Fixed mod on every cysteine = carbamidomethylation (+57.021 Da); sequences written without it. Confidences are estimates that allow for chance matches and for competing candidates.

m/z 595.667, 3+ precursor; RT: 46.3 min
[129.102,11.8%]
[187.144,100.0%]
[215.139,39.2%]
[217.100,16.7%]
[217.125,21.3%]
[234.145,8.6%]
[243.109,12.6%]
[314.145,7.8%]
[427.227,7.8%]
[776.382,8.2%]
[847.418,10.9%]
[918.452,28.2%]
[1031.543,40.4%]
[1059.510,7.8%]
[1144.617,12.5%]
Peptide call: TLIANQILAANQKGDSK [fairly high]
PTMs: none
Intensity explained: 83%
Cleavages seen: 7 of 16
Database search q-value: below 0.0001
Taxon: Streptococcus mutans
Fragment ions:
y1-H2O	129.102
a2	187.144
b2	215.139
y2	234.145
int ANQ	314.145
int IANQ	427.227
y7	776.382
y8	847.418
y9	918.452
y10	1031.543
y11	1144.617

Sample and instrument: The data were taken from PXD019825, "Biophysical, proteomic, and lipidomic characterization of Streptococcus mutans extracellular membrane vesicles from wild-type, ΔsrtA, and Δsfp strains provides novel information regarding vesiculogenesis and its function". This one is from Streptococcus mutans serotype C. The sample: material: cytoplasmic membrane; medium: Terleckyj defined medium; genotype: srtA deletion. The peptides come from proteins digested with trypsin. These spectra were measured on Q Exactive HF.